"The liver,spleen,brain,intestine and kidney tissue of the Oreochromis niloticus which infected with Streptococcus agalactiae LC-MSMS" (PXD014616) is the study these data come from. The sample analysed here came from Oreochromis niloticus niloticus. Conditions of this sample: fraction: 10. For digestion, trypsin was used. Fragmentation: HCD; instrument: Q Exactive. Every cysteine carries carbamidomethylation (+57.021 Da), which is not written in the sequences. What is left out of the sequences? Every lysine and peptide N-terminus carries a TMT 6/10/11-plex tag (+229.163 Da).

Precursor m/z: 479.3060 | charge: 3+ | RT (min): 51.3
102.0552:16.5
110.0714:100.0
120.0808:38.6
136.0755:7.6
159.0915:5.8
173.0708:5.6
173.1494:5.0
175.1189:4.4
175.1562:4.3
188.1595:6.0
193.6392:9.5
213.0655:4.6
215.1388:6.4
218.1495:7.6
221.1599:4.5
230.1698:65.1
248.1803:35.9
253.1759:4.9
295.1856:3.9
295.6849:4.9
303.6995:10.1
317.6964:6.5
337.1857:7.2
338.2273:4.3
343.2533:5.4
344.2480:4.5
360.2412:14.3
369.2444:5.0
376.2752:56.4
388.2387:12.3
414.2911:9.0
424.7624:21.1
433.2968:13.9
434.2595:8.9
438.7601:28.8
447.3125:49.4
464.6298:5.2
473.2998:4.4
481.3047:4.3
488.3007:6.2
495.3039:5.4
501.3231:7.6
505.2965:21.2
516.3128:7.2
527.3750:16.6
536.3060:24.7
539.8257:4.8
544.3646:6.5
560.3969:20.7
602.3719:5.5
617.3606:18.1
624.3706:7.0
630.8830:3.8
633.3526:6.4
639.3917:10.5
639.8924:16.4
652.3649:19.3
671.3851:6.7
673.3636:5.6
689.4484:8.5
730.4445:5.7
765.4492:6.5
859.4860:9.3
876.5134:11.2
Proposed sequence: RFTIELAK
Estimated probability: 99%
Not ruled out: n/a
Mods: only the fixed ones
Chemical formula: C61[13C]8H116N14[15N]2O16
Theoretical neutral mass: 1434.8964 Da
Precursor mass error: -0.2 ppm
Explained intensity: 40%
Fragment matches: 376.28: y(1), 447.31: y(2), 560.40: y(3), 193.64: b(1)(2+), 317.70: b(3)(2+), 876.51: b(5), 438.76: b(5)(2+), 495.30: b(6)(2+), 516.31: b(2)-NH3, 617.36: b(3)-NH3, 730.44: b(4)-NH3, 859.49: b(5)-NH3, 473.30: parent-H2O(3+), 102.06: imm(E), 120.08: imm(F), 230.17: whole tag